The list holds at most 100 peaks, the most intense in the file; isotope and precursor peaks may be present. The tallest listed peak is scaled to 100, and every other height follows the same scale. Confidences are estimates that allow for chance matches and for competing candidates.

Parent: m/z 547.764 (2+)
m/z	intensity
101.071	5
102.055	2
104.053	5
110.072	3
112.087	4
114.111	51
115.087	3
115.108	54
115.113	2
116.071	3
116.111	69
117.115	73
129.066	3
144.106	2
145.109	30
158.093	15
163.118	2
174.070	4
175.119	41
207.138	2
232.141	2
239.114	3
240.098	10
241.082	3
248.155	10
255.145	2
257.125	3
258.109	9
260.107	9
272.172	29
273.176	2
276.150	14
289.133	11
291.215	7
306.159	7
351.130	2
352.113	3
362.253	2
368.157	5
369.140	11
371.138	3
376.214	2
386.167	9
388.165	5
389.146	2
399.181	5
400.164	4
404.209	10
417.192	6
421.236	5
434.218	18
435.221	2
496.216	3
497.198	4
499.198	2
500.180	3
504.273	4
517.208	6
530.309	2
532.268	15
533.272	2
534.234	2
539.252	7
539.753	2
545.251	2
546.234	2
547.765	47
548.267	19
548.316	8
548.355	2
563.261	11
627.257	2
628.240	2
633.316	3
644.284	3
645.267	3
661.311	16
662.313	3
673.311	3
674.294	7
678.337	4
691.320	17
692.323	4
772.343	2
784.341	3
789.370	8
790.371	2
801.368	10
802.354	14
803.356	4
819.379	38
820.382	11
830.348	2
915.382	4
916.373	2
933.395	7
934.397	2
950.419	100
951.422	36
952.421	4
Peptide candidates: {"[iTRAQ4plex]-MQQEQMR": "99%"}
Chemical formula: C40[13C]3H75N14[15N]O14S2
Calculated monoisotopic mass: 1093.5130 Da
Backbone bonds with an ion: 6 of 6
Protein match: RIB43A-like with coiled-coils protein 1 (Ribc1, Q9D0B8)
Position in protein: 155-161
Matched peaks:
tag reporter	117.12
tag reporter	116.11
tag reporter	115.11
tag reporter	114.11
prec++	547.77
y1	175.12
y6	819.38
tag ion	145.11
prec++ 13C	548.27
y3	434.22
y5	691.32
b4	661.31
b3	532.27
y1-NH3	158.09
b1	276.15
y6-NH3	802.35
y2-NH3	289.13
y4	563.26
y6 13C	820.38
a1	248.16
b2	404.21
internal-QE-H2O	240.10
y6-H2O	801.37
internal-QQE	386.17
internal-QE	258.11
internal-QM	260.11
b5	789.37
y5-NH3	674.29
y2	306.16
prec-NH3++	539.25
y3-NH3	417.19
internal-QEQM	517.21
internal-QQE-H2O	368.16
imm Q	101.07
imm M	104.05
y5 13C	692.32
a3	504.27
y6-NH3 13C	803.36
imm R-NH3	112.09
a4	633.32
internal-QQ	257.13
b4-NH3	644.28
b4 13C	662.31
y5-H2O	673.31
a2	376.21
tag reporter	115.11
y3 13C	435.22
prec-NH3++ 13C	539.75
b5 13C	790.37
b3 13C	533.27
b5-NH3	772.34
imm E	102.06
y4-H2O	545.25

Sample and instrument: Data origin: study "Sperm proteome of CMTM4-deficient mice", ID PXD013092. The sample analysed here came from Mus musculus. Sample conditions: material: sperm; itraq mix: Cmtm4 knockout and wild type. Protein cleavage by trypsin. Tandem mass spectra were obtained on Q Exactive.